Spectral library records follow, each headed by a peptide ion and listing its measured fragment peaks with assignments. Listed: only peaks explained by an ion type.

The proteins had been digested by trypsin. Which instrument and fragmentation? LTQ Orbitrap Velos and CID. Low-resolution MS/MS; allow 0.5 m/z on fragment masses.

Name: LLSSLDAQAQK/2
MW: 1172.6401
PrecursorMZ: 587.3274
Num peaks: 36
199.08 115 a2
227.05 140 b2
275.12 18 y2
314.26 53 b3
346.25 78 y3
383.18 35 b4-H2O
401.19 33 b4
465.35 94 y9-H2O++
474.28 289 y4
486.34 38 a5
496.35 72 b5-H2O
514.28 110 b5
515.29 20 b5 iso1
545.31 109 y5
546.34 21 y5 iso1
578.33 950 parent-H2O++
629.36 51 b6
643.39 25 y6-NH3
660.31 387 y6
661.44 43 y6 iso1
682.28 28 b7-H2O
700.41 38 b7
773.41 106 y7
774.44 18 y7 iso1
810.41 32 b8-H2O
828.45 58 b8
829.52 18 b8 iso1
860.45 166 y8
861.47 31 y8 iso1
899.50 38 b9
929.48 25 y9-H2O
947.48 999 y9
948.48 144 y9 iso1
1009.47 34 b10-H2O
1027.46 96 b10
1028.49 36 b10 iso1
Match confidence: 0.99